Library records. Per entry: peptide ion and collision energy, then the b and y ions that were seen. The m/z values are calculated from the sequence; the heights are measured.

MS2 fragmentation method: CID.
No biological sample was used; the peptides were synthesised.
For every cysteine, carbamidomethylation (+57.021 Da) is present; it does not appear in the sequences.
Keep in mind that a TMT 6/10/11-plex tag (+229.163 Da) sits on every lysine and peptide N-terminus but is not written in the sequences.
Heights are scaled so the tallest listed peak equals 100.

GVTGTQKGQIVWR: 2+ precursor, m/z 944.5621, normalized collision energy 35
287.192 7 b1
361.198 10 y2
386.260 18 b2
460.267 11 y3
487.308 13 b3
544.329 8 b4
558.348 4 y7++
565.850 7 b7++
573.351 10 y4
594.361 5 b8++
622.377 5 y8++
645.377 10 b5
658.390 66 b9++
672.901 3 y9++
701.409 44 y5
714.932 29 b10++
751.936 16 y11++
758.431 29 y6
764.467 100 b11++
773.435 14 b6
801.470 14 y12++
857.506 61 b12++
1115.689 17 y7
1130.693 21 b7
1187.715 7 b8
1243.747 11 y8
1315.773 18 b9
1344.795 7 y9
1401.816 24 y10
1428.858 13 b10
1502.864 23 y11
1527.926 13 b11
1601.932 4 y12
1714.005 24 b12

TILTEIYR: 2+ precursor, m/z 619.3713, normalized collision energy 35
175.119 4 y1
331.218 22 b1
338.182 5 y2
444.302 23 b2
451.266 65 y3
557.386 24 b3
580.309 6 y4
658.434 14 b4
681.357 17 y5
787.476 100 b5
794.441 26 y6
900.560 63 b6
907.525 33 y7
1063.624 26 b7

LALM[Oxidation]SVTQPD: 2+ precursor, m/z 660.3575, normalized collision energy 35
231.098 46 y2
343.254 13 b1
359.156 3 y3
414.291 15 b2
460.204 5 y4
527.375 18 b3
559.272 2 y5
646.304 8 y6
674.411 3 b4
761.443 2 b5
860.511 21 b6
961.559 6 b7
977.461 1 y9
1089.618 100 b8

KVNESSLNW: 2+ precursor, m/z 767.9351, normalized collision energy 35
319.140 4 y2
465.295 13 b4++
508.811 10 b5++
552.327 28 b6++
587.428 6 b1
608.869 40 b7++
665.890 100 b8++
686.497 4 b2
735.331 1 y6
800.539 2 b3
929.582 5 b4
1016.614 4 b5
1103.646 7 b6
1216.730 12 b7
1330.773 2 b8

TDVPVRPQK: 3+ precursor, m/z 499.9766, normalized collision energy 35
301.197 5 y3++
331.218 3 b1
376.276 7 y1
379.248 3 y4++
428.782 2 y5++
446.245 65 b2
449.271 18 b6++
477.308 12 y6++
504.334 1 y2
526.843 100 y7++
545.313 14 b3
561.827 1 b8++
584.356 6 y8++
601.387 20 y3
741.434 4 b5
757.488 12 y4
897.536 1 b6

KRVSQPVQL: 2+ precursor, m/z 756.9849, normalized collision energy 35
260.160 2 y2
456.282 9 y4
465.318 2 b4++
529.348 22 b5++
577.874 9 b6++
584.340 2 y5
587.428 4 b1
627.408 48 b7++
671.372 4 y6
691.438 100 b8++
842.598 2 b3
926.542 4 y8
929.630 4 b4
1057.688 13 b5
1253.809 7 b7

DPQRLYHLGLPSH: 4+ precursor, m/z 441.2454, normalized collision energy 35
156.077 6 y1
312.179 2 y6++
340.162 7 y3
345.197 36 b1
346.191 5 y9+++
363.708 1 b4++
380.709 8 y7++
398.224 6 y10+++
418.238 6 b8+++
420.250 3 b5++
453.246 2 y4
462.240 1 y8++
473.261 100 y12+++
474.940 4 b10+++
501.782 5 b6++
507.291 1 b11+++
510.267 10 y5
518.782 1 y9++
536.302 8 b12+++
570.308 39 b3
623.351 5 y6
655.364 4 b9++
711.906 4 b10++
726.410 1 b4